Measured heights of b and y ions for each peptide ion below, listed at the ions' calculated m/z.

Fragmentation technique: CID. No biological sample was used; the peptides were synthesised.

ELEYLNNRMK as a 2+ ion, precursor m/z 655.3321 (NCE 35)
243.13	18.2 = b2
278.15	9.1 = y2
372.18	18.2 = b3
388.22	18.2 = y6++
434.25	18.2 = y3
469.75	63.6 = y7++
516.76	9.1 = b8++
534.27	90.9 = y8++
535.24	27.3 = b4
548.30	27.3 = y4
582.28	9.1 = b9++
590.81	90.9 = y9++
648.32	27.3 = b5
662.34	63.6 = y5
775.42	100.0 = y6
938.49	72.7 = y7
1032.51	9.1 = b8
1067.53	27.3 = y8
1163.55	27.3 = b9

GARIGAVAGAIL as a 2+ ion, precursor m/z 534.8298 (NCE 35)
245.19	5.0 = y2
285.17	1.0 = b3
313.19	2.0 = b7++
316.22	1.0 = y3
373.24	2.0 = y4
377.22	2.0 = b9++
398.25	3.0 = b4
412.74	18.0 = b10++
444.28	5.0 = y5
455.27	14.0 = b5
469.28	100.0 = b11++
470.80	2.0 = y10++
506.32	11.0 = y11++
526.31	11.0 = b6
614.39	2.0 = y7
625.38	6.0 = b7
671.41	6.0 = y8
696.42	6.0 = b8
753.44	3.0 = b9
824.47	25.0 = b10
937.56	4.0 = b11

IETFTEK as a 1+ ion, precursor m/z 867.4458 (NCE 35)
276.16	2.0 = y2
344.18	7.0 = b3
377.20	19.0 = y3
491.25	2.0 = b4
524.27	15.0 = y4
592.30	6.0 = b5
625.32	100.0 = y5
721.34	16.0 = b6
754.36	5.0 = y6

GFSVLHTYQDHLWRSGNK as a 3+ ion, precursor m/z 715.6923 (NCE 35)
261.16	1.0 = y2
292.13	6.0 = b3
318.18	2.0 = y3
374.20	5.0 = y6++
391.20	4.0 = b4
405.21	5.0 = y4
430.74	9.0 = y7++
499.27	42.0 = y8++
504.28	3.0 = b5
517.26	2.0 = b9++
556.78	2.0 = y9++
561.31	5.0 = y5
574.77	3.0 = b10++
620.81	4.0 = y10++
641.34	32.0 = b6
643.30	17.0 = b11++
699.84	21.0 = b12++
702.34	8.0 = y11++
742.39	4.0 = b7
747.39	24.0 = y6
752.87	33.0 = y12++
792.88	4.0 = b13++
821.40	100.0 = y13++
860.47	17.0 = y7
870.93	3.0 = b14++
877.94	77.0 = y14++
905.45	3.0 = b8
914.45	3.0 = b15++
927.47	27.0 = y15++
942.96	3.0 = b16++
970.99	43.0 = y16++
997.53	11.0 = y8
999.98	18.0 = b17++
1033.51	3.0 = b9
1044.52	2.0 = y17++
1112.56	2.0 = y9
1148.54	20.0 = b10
1285.60	2.0 = b11

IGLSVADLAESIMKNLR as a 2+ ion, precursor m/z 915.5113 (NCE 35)
402.25	15.0 = y3
470.30	5.0 = b5
530.34	20.0 = y4
531.29	10.0 = y9++
541.33	5.0 = b6
587.83	5.0 = y10++
645.35	10.0 = y11++
656.36	25.0 = b7
661.38	40.0 = y5
680.87	10.0 = y12++
730.40	20.0 = y13++
769.45	20.0 = b8
771.91	40.0 = b15++
773.92	30.0 = y14++
774.47	55.0 = y6
830.46	35.0 = y15++
840.48	5.0 = b9
858.97	35.0 = y16++
861.50	80.0 = y7
969.53	5.0 = b10
990.54	70.0 = y8
1061.58	100.0 = y9
1174.66	75.0 = y10
1289.69	60.0 = y11
1360.73	60.0 = y12
1459.79	10.0 = y13
1546.83	5.0 = y14
1655.90	5.0 = b16

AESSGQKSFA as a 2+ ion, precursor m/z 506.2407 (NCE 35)
201.09	23.3 = b2
237.12	14.0 = y2
288.12	11.6 = b3
344.67	4.7 = b7++
406.20	25.6 = y8++
432.17	4.7 = b5
452.25	53.5 = y4
461.72	100.0 = b9++
470.72	18.6 = y9++
560.23	9.3 = b6
580.31	4.7 = y5
637.33	20.9 = y6
688.33	11.6 = b7
724.36	20.9 = y7
775.36	32.6 = b8
811.39	58.2 = y8
922.43	4.7 = b9

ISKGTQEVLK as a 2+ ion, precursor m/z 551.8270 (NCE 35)
201.12	3.0 = b2
260.20	8.0 = y2
329.22	5.0 = b3
359.27	6.0 = y3
386.24	3.0 = b4
451.77	100.0 = y8++
478.77	2.0 = b9++
487.29	2.0 = b5
488.31	6.0 = y4
495.28	91.0 = y9++
615.35	2.0 = b6
616.37	5.0 = y5
717.41	10.0 = y6
744.39	6.0 = b7
774.44	85.0 = y7
843.46	11.0 = b8
902.53	12.0 = y8
956.54	15.0 = b9
989.56	5.0 = y9

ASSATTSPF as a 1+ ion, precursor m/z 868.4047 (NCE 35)
263.14	5.7 = y2
350.17	9.4 = y3
418.19	3.8 = b5
451.22	7.6 = y4
519.24	11.3 = b6
552.27	100.0 = y5
606.27	83.0 = b7
623.30	5.7 = y6
703.33	3.8 = b8
710.34	3.8 = y7

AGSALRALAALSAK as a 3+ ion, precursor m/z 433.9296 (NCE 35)
129.07	6.2 = b2
216.10	3.1 = b3
245.16	12.5 = y5++
280.67	18.7 = y6++
287.14	6.2 = b4
305.18	18.7 = y3
314.18	6.2 = b7++
337.22	12.5 = y7++
370.72	50.0 = b8++
400.22	3.1 = b5
406.24	28.1 = b9++
418.27	34.4 = y4
441.76	3.1 = b10++
450.78	21.9 = y9++
489.30	46.9 = y5
498.30	6.2 = b11++
507.33	62.5 = y10++
541.82	3.1 = b12++
542.85	28.1 = y11++
556.32	6.2 = b6
560.34	100.0 = y6
577.34	40.6 = b13++
586.36	81.2 = y12++
614.87	31.2 = y13++
627.36	6.2 = b7
673.42	3.1 = y7
744.46	3.1 = y8

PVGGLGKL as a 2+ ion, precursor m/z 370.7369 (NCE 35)
132.10	6.0 = y1
197.13	25.0 = b2
254.15	3.0 = b3
260.20	2.0 = y2
305.19	8.0 = b7++
311.17	2.0 = b4
317.22	5.0 = y3
424.26	7.0 = b5
430.30	1.0 = y4
481.28	8.0 = b6
487.32	4.0 = y5
544.35	100.0 = y6
609.37	11.0 = b7
643.41	12.0 = y7

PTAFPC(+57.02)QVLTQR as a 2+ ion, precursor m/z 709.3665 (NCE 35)
270.14	6.0 = b3
303.18	1.0 = y2
404.23	6.0 = y3
417.21	13.0 = b4
501.26	13.0 = y8++
514.27	1.0 = b5
517.31	6.0 = y4
574.80	9.0 = y9++
610.32	2.0 = y10++
616.38	3.0 = y5
660.84	1.0 = y11++
674.30	1.0 = b6
744.44	2.0 = y6
802.36	1.0 = b7
901.42	3.0 = b8
904.47	4.0 = y7
1001.52	100.0 = y8
1014.51	4.0 = b9
1148.59	12.0 = y9
1219.63	8.0 = y10
1243.61	1.0 = b11
1320.67	1.0 = y11